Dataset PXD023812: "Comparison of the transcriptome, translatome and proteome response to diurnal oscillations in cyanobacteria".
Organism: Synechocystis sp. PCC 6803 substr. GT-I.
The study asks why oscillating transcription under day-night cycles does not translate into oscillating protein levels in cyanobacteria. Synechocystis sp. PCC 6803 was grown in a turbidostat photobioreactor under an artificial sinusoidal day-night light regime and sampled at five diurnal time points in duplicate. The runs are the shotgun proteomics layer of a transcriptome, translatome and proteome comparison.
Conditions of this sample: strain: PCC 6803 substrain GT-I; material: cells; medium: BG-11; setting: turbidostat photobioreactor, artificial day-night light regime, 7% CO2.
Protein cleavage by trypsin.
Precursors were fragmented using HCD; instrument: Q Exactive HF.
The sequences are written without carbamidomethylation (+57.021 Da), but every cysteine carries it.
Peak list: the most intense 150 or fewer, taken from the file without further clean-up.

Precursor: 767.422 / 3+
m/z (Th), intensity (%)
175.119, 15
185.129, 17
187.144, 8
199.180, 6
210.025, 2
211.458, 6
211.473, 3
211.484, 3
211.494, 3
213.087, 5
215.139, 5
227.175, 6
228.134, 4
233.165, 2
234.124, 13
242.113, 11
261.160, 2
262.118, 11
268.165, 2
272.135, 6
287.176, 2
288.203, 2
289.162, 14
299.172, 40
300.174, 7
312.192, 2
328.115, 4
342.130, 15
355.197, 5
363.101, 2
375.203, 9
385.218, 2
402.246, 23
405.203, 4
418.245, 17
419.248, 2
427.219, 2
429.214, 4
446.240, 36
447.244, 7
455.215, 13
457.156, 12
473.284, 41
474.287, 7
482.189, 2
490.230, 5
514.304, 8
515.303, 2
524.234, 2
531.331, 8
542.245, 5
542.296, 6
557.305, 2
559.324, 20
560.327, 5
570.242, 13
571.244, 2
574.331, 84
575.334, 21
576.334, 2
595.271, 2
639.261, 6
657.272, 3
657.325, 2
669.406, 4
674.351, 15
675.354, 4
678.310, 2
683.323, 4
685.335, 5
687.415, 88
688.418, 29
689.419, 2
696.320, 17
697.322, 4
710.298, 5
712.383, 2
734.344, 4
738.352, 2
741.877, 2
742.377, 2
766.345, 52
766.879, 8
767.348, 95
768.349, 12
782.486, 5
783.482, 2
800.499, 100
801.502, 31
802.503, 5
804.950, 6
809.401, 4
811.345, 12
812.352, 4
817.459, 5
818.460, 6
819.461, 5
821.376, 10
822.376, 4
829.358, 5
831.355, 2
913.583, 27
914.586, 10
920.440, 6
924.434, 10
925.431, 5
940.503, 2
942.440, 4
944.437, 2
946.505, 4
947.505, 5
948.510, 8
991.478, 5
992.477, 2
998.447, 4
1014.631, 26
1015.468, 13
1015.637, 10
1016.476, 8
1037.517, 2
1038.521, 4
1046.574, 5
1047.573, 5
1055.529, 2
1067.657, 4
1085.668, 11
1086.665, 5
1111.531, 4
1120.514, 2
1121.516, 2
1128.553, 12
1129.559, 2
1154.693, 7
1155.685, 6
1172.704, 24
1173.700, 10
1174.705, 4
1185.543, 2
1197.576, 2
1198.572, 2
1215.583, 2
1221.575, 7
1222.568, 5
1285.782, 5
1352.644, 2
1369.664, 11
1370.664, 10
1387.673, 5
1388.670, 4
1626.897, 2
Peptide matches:
1) ALNFIDPDEISATILLTALNR (99%)
Modifications: none; Calculated monoisotopic mass: 2299.2424 Da; Matched intensity: 69%; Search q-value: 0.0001; Protein match: Phytoene dehydrogenase (pds, P29273); Location: 175-195; Neutral mass: 2299.244 Da
Fragment ions: {"175.12": "y1", "289.16": "y2", "402.25": "y3", "473.28": "y4", "574.33": "y5", "687.42": "y6", "800.50": "y7", "913.58": "y8", "1014.63": "y9", "1085.67": "y10", "1172.70": "y11", "1285.78": "y12", "1626.90": "y15", "185.13": "b2", "299.17": "b3", "446.24": "b4", "559.32": "b5", "674.35": "b6", "1015.47": "b9", "1128.55": "b10", "1215.58": "b11", "1387.67": "b13", "272.14": "y2-NH3", "385.22": "y3-NH3", "557.31": "y5-NH3", "669.41": "y6-H2O", "782.49": "y7-H2O", "1067.66": "y10-H2O", "1154.69": "y11-H2O", "804.95": "y15-H2O^2", "429.21": "b4-NH3", "542.30": "b5-NH3", "657.33": "b6-NH3", "998.45": "b9-NH3", "1111.53": "b10-NH3", "1197.58": "b11-H2O", "1369.66": "b13-H2O", "418.25": "a4", "531.33": "a5", "187.14": "int. TI-CO", "199.18": "int. IL-CO", "213.09": "int. DP", "215.14": "int. TI", "227.18": "int. IL", "228.13": "int. LN", "233.17": "int. FI-CO", "234.12": "int. NF-CO", "261.16": "int. FI", "262.12": "int. NF", "328.12": "int. DPD", "342.13": "int. PDE", "375.20": "int. LNF", "455.22": "int. PDEI", "457.16": "int. DPDE", "490.23": "int. NFID", "542.25": "int. PDEIS", "300.17": "b3 M+1", "419.25": "a4 M+1", "447.24": "b4 M+1", "474.29": "y4 M+1", "560.33": "b5 M+1", "575.33": "y5 M+1", "576.33": "y5 M+2", "675.35": "b6 M+1", "688.42": "y6 M+1", "689.42": "y6 M+2", "783.48": "y7-H2O M+1", "801.50": "y7 M+1", "802.50": "y7 M+2", "914.59": "y8 M+1", "1015.64": "y9 M+1", "1016.48": "b9 M+1", "1086.67": "y10 M+1", "1129.56": "b10 M+1", "1173.70": "y11 M+1", "1174.71": "y11 M+2", "1198.57": "b11-H2O M+1", "1370.66": "b13-H2O M+1", "1388.67": "b13 M+1"}